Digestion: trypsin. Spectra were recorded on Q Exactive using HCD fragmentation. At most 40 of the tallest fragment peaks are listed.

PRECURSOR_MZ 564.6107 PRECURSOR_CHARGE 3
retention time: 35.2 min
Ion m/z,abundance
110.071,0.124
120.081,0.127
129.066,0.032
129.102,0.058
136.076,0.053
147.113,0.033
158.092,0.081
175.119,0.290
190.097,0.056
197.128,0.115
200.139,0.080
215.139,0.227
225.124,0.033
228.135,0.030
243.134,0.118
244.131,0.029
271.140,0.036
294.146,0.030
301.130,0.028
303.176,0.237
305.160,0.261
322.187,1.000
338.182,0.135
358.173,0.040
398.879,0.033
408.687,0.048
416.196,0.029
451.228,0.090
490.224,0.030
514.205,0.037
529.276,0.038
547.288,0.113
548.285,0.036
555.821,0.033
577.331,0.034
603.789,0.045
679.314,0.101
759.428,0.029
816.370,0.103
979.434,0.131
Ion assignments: y1 = 175.119; y2 = 303.176; y5 = 679.314; y6 = 816.370; y6(2+) = 408.687; y7 = 979.434; y7(2+) = 490.224; y9(2+) = 603.789; b2 = 243.134; y1-17 = 158.092; b2-18 = 225.124; a2 = 215.139; internal-NI-28 = 200.139; internal-NI = 228.135; internal-SGV = 244.131; internal-GVN = 271.140; internal-YH = 301.130; internal-SGVN = 358.173; internal-HFND = 514.205; imm H = 110.071; imm F = 120.081; imm Y = 136.076
Sequences that fit:
1. ELSGVNIYHFNDQR (0.99)
Bonds covered: 7 of 13
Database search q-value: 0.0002